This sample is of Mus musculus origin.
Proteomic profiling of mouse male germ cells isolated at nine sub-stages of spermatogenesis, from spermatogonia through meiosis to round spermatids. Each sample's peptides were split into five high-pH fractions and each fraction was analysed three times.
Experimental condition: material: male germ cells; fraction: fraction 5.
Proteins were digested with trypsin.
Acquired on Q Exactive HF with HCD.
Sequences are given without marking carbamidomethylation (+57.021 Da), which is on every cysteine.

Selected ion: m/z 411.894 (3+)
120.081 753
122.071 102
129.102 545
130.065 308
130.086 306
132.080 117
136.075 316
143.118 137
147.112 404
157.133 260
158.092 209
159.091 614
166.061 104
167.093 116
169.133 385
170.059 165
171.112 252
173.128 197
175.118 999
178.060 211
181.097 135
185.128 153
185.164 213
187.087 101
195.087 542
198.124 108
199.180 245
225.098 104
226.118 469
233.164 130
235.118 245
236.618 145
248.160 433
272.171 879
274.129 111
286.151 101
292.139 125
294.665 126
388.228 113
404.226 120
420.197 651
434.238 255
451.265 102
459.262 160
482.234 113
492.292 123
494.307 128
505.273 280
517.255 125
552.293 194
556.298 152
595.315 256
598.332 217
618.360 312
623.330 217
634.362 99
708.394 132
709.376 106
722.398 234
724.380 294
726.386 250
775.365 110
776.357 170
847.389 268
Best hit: GHPQPVIAWTK (confidence 0.99)
Theoretical neutral mass: 1232.6666 Da
Explained intensity: 30%
Bonds covered: 9 of 10
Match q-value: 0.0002
From protein: Peroxidasin homolog (Pxdn, Q3UQ28)
Residues: 455-465
Stretches of unproven order: G1-H2
Marked peaks:
147.112  y1+
248.160  y2+
434.238  y3+
505.273  y4+
618.360  y5+
195.087  b2+
292.139  b3+
420.197  b4+
517.255  b5+
129.102  y1-H2O+
130.086  y1-NH3+
274.129  b3-H2O+
167.093  a2+
159.091  imm. W